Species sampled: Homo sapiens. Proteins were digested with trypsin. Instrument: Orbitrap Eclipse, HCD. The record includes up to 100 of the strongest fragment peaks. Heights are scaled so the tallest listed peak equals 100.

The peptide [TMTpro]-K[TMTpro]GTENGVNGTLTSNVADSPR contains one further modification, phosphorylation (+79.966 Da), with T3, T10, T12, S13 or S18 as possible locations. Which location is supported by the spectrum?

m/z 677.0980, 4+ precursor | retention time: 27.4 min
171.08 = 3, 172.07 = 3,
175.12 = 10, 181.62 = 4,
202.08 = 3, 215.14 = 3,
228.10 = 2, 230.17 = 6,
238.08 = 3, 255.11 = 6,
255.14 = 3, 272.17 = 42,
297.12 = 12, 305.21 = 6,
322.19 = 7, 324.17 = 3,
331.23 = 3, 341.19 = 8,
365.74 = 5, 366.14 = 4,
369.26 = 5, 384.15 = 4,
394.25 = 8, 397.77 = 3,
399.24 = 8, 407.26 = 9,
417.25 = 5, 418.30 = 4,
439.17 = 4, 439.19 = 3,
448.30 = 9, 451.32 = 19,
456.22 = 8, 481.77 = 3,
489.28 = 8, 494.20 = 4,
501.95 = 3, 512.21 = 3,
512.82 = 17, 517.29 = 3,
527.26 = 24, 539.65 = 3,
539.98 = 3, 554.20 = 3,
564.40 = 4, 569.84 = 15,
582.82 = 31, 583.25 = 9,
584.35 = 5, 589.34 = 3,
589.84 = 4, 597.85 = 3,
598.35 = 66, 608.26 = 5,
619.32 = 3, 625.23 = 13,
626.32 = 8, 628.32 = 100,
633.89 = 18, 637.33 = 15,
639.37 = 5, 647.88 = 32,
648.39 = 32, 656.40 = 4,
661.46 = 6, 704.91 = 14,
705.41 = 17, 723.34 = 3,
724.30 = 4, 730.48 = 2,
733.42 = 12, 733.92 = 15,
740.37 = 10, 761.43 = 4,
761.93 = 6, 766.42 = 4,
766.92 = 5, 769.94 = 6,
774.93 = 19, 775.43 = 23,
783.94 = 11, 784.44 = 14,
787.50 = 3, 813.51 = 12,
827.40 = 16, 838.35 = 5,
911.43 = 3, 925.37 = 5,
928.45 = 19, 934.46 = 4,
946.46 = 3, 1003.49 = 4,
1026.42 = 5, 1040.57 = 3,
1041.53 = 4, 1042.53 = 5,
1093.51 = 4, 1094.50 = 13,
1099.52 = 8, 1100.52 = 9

The answer is S18, corresponding to [TMTpro]-K[TMTpro]GTENGVNGTLTSNVADS[Phospho]PR. With the modification on S18 there is a fit to y5+ at 625.23, y6+ at 724.30 and y7+ at 838.35; with it on S13 there is not. y5+ at 625.23, y7+ at 838.35 and y8+ at 925.37 can be matched with the modification on S18, but not with it on T12. Localization to S18 is in line with y5+ at 625.23, b10++ at 783.94 and y7+ at 838.35; localization to T10 is not.

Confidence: almost certain
Fragment ions: 172.07 is int NG | 175.12 is y1+ | 202.08 is int SN | 215.14 is int TL | 255.14 is y2-NH3+ | 272.17 is y2+ | 305.21 is intact tag | 341.19 is y3-H3PO4+ | 369.26 is b1++ | 397.77 is b2++ | 439.17 is y3+ | 448.30 is b3++ | 456.22 is y4-H3PO4+ | 512.82 is b4++ | 527.26 is y5-H3PO4+ | 554.20 is y4+ | 569.84 is b5++ | 589.34 is b6-H2O++ | 589.84 is b6-H2O++ isotope | 598.35 is b6++ | 625.23 is y5+ | 626.32 is y6-H3PO4+ | 639.37 is b7-NH3++ | 647.88 is b7++ | 648.39 is b7++ isotope | 704.91 is b8++ | 705.41 is b8++ isotope | 724.30 is y6+ | 733.42 is b9++ | 733.92 is b9++ isotope | 740.37 is y7-H3PO4+ | 774.93 is b10-H2O++ | 775.43 is b10-NH3++ | 783.94 is b10++ | 784.44 is b10++ isotope | 827.40 is y8-H3PO4+ | 838.35 is y7+ | 925.37 is y8+ | 928.45 is y9-H3PO4+ | 1026.42 is y9+ | 1041.53 is y10-H3PO4+ | 1042.53 is y10-H3PO4+ isotope